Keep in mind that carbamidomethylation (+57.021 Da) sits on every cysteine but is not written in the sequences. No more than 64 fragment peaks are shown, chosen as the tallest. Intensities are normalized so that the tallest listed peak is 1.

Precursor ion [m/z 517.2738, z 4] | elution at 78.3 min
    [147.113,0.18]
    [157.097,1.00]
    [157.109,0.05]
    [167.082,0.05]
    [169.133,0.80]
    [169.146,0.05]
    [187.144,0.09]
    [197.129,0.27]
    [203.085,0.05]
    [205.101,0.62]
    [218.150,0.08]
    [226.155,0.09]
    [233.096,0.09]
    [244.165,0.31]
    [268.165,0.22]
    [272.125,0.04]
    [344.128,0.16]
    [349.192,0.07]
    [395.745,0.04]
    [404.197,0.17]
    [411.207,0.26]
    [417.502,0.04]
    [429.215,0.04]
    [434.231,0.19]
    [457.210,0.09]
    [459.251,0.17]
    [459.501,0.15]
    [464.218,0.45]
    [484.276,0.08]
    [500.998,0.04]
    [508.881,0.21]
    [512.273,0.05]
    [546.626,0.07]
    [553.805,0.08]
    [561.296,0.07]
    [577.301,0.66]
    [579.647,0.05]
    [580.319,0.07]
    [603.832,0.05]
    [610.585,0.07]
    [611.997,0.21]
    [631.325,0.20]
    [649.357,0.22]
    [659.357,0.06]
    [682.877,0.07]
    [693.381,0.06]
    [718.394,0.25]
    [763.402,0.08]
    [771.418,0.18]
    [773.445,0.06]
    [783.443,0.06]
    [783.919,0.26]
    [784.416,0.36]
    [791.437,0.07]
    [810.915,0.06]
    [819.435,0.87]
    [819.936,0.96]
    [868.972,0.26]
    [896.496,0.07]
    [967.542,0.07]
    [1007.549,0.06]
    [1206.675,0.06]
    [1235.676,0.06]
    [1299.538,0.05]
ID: TMPVAMALLRDVHNLCPK (99%)
Elemental formula: C89H152N26O24S3 | Precursor mass error: +1.3 ppm | Cleavages seen: 10 of 17
Annotated peaks:
    [147.113,0.18] <y1+>
    [157.097,1.00] <?>
    [157.109,0.05] <?>
    [167.082,0.05] <?>
    [169.133,0.80] <?>
    [169.146,0.05] <?>
    [187.144,0.09] <?>
    [197.129,0.27] <?>
    [203.085,0.05] <?>
    [205.101,0.62] <a2+>
    [218.150,0.08] <?>
    [226.155,0.09] <y2-H2O+>
    [233.096,0.09] <b2+>
    [244.165,0.31] <y2+>
    [268.165,0.22] <int(PVA)>
    [272.125,0.04] <?>
    [344.128,0.16] <?>
    [349.192,0.07] <?>
    [395.745,0.04] <?>
    [404.197,0.17] <y3+>
    [411.207,0.26] <b4-H2O+>
    [417.502,0.04] <?>
    [429.215,0.04] <b4+>
    [434.231,0.19] <y7++>
    [457.210,0.09] <?>
    [459.251,0.17] <y16++++>
    [459.501,0.15] <y16++++ M+1>
    [464.218,0.45] <?>
    [484.276,0.08] <?>
    [500.998,0.04] <?>
    [508.881,0.21] <?>
    [512.273,0.05] <?>
    [546.626,0.07] <y14+++>
    [553.805,0.08] <?>
    [561.296,0.07] <?>
    [577.301,0.66] <?>
    [579.647,0.05] <y15+++>
    [580.319,0.07] <?>
    [603.832,0.05] <?>
    [610.585,0.07] <?>
    [611.997,0.21] <y16+++>
    [631.325,0.20] <y5+>
    [649.357,0.22] <?>
    [659.357,0.06] <?>
    [682.877,0.07] <y11++>
    [693.381,0.06] <?>
    [718.394,0.25] <b13++>
    [763.402,0.08] <?>
    [771.418,0.18] <?>
    [773.445,0.06] <?>
    [783.443,0.06] <?>
    [783.919,0.26] <y13++>
    [784.416,0.36] <y13++ M+1>
    [791.437,0.07] <?>
    [810.915,0.06] <y14-NH3++>
    [819.435,0.87] <y14++>
    [819.936,0.96] <y14++ M+1>
    [868.972,0.26] <y15++>
    [896.496,0.07] <?>
    [967.542,0.07] <?>
    [1007.549,0.06] <?>
    [1206.675,0.06] <?>
    [1235.676,0.06] <?>
    [1299.538,0.05] <?>

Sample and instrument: Organism: Homo sapiens. Recorded for this sample: strain: U2OS; treatment: hydroxyurea; time: 2 h; extract: His10-SUMO-2 conjugate purification (denaturing). Peptides were generated by digestion with trypsin. The fragments were produced by HCD.